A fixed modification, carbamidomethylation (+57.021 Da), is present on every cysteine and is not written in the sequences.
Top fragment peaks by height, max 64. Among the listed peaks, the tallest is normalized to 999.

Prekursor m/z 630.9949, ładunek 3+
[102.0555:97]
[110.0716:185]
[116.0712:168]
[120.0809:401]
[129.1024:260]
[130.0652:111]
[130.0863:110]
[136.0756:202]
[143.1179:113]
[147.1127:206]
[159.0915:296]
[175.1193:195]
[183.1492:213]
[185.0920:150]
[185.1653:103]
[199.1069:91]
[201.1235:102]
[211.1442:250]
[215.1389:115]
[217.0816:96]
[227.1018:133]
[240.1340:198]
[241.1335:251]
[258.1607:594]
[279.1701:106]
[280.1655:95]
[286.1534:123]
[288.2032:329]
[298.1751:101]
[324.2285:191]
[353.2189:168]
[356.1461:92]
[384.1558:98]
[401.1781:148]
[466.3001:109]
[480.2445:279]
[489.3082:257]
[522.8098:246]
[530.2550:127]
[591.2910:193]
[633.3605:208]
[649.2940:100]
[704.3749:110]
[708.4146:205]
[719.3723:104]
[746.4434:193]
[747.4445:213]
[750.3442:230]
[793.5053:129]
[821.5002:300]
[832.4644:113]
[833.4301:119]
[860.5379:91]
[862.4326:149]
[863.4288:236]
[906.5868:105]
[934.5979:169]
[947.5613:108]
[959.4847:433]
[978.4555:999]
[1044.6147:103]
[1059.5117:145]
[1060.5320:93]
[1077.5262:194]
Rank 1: SNKLEFLPEEIGQMQK [0.90]
Elemental formula: C83H135N21O27S
Theoretical neutral mass: 1889.9557 Da
Intensity explained: 14%
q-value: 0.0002
Observed mass: 1889.963 Da
Stretches of unproven order: S1-F6, P8-E10, G12-Q15
Identified fragments: E immonium 102.0555 | F immonium 120.0809 | y1-H2O 129.1024 | y1-NH3 130.0863 | y1 147.1127 | y9++ 530.2550 | y5 591.2910 | y6 704.3749 | b6 719.3723 | y9 1059.5117

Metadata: The material is from Homo sapiens. Non-targeted proteomics of post-mortem brain tissue from Parkinson's disease patients with a GBA1 mutation, idiopathic Parkinson's disease patients and matched controls. The study asks how protein levels and pathways differ between these groups across five brain regions. Sample conditions: material: brain tissue; clinical group: idiopathic Parkinson's disease. The digestion used trypsin. Instrument and fragmentation method: Q Exactive HF, HCD.